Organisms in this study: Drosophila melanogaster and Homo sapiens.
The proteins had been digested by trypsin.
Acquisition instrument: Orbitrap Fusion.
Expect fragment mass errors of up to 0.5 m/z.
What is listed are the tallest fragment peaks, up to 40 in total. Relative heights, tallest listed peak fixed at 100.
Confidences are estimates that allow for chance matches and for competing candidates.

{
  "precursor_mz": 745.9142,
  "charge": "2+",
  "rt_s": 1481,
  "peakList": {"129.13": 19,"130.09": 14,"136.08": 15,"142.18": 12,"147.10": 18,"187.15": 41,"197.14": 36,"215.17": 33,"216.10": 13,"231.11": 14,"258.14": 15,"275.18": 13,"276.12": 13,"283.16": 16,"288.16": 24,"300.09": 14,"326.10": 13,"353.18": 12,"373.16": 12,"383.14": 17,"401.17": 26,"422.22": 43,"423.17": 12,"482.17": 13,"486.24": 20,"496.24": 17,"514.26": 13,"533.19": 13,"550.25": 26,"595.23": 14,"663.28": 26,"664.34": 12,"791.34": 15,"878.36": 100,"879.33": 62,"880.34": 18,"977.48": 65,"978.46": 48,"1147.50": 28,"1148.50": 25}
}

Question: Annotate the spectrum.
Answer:
y1 +K	147.10
y2 +Q	275.18
y3 +F	422.22
y4 +Q	550.25
y5 +L	663.28
y6 +Q	791.34
y7 +S	878.36
y8 +V	977.48
y10 +GL	1147.50
b2 +LT	215.17
b4 +EG	401.17
b5 +L	514.26
y1-H2O	129.13
y2-NH3	258.14
y4-NH3	533.19
b2-H2O	197.14
b3-H2O	326.10
b4-H2O	383.14
b5-H2O	496.24
b6-H2O	595.23
a2	187.15
a4	373.16
a5	486.24
y3 iso1	423.17
y5 iso1	664.34
y7 iso1	879.33
y8 iso1	978.46
y10 iso1	1148.50

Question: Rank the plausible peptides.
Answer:
#1 LTEGLVSQLQFQK	very high